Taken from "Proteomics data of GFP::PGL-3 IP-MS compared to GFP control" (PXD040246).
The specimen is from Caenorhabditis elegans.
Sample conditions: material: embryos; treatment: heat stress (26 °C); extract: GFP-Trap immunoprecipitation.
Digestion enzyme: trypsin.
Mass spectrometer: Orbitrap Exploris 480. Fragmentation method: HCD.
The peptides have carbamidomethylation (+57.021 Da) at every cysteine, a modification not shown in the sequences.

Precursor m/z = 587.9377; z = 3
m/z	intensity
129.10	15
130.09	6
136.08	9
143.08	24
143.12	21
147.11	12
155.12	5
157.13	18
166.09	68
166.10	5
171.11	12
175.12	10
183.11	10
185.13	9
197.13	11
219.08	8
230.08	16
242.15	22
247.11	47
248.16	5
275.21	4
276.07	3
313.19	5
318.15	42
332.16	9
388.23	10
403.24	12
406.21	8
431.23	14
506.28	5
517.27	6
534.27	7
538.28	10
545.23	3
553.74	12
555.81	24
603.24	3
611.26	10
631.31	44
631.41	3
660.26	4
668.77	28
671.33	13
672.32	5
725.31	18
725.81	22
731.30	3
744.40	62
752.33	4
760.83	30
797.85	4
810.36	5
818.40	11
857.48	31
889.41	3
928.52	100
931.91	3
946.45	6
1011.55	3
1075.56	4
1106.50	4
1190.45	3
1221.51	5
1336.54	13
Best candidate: AAVAIDDCQFHQCVK (prob. 99%)
Elemental formula: C74H116N22O24S2; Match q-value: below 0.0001; Species: Caenorhabditis elegans; Precursor neutral mass: 1760.791 Da; Stretches of unproven order: C13-V14
Fragment annotation:
- 129.10: y1-18
- 130.09: y1-17
- 143.08: b2
- 147.11: y1
- 242.15: b3
- 313.19: b4
- 406.21: y3
- 534.27: y4
- 545.23: y8-17^2
- 553.74: y8^2
- 611.26: y9^2
- 660.26: y10-17^2
- 668.77: y10^2
- 671.33: y5
- 725.31: y11^2
- 760.83: y12^2
- 810.36: y13^2
- 818.40: y6
- 946.45: y7
- 1221.51: y9
- 1336.54: y10